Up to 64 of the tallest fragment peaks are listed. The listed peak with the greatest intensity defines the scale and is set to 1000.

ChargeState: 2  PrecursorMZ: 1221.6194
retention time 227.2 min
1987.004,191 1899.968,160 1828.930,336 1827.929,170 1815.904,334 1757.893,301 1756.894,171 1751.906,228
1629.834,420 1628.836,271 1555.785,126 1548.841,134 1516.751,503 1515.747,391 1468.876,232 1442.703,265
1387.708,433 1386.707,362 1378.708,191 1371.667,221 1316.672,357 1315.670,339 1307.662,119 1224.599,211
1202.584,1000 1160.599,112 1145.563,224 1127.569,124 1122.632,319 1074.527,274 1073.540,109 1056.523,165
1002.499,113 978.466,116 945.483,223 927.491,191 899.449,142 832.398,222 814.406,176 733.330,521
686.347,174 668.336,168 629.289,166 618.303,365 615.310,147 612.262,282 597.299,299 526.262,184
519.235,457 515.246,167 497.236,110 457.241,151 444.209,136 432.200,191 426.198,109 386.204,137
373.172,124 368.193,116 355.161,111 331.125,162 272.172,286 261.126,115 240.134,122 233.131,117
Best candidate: ASVQASAAQLEALGAELVDVSC(cam)PR
Est. probability: 99%
Precursor mass error: +0.9 ppm
Cleavages seen: 18 of 23
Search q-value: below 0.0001
Precursor neutral mass: 2441.224 Da
Order not fixed by the main ion series: A1-Q4, S6-A7, P23-R24
Matched peaks: b_3-H2O 240.134, y_2 272.172, b_4-H2O 368.193, b_4 386.204, y_3 432.200, b_5 457.241, y_4 519.235, b_6-H2O 526.262, b_7-H2O 597.299, b_7 615.310, y_5 618.303, b_8-H2O 668.336, b_8 686.347, y_6 733.330, b_9 814.406, y_7 832.398, b_10 927.491, y_8 945.483, b_11 1056.523, y_9 1074.527, b_12 1127.569, y_10 1145.563, y_11 1202.584, y_12 1315.670, y_12 M+1 1316.672, y_13 1386.707, y_13 M+1 1387.708, y_14 1515.747, y_14 M+1 1516.751, y_15 1628.836, y_15 M+1 1629.834, y_16 1756.894, y_16 M+1 1757.893, y_17 1827.929, y_17 M+1 1828.930
Likely also present: SGDALANPYLAFSAM(ox)VM(ox)AGLDGIK, charge 2, m/z 1222.60; its peaks: b_4 331.125, b_5 444.209, b_6 515.246, b_7 629.289, y_12 1224.599, y_13 1371.667, y_14 1442.703, y_15 1555.785, y_17 1815.904

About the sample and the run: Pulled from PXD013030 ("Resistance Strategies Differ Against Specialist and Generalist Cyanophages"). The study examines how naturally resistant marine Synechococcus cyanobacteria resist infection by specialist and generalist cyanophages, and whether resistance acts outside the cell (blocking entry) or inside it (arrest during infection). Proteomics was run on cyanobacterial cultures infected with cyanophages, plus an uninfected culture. Sample details: organism: Synechococcus; treatment: cyanophage infection. Proteins were subjected to digestion with trypsin. Instrument and fragmentation method: Q Exactive, HCD.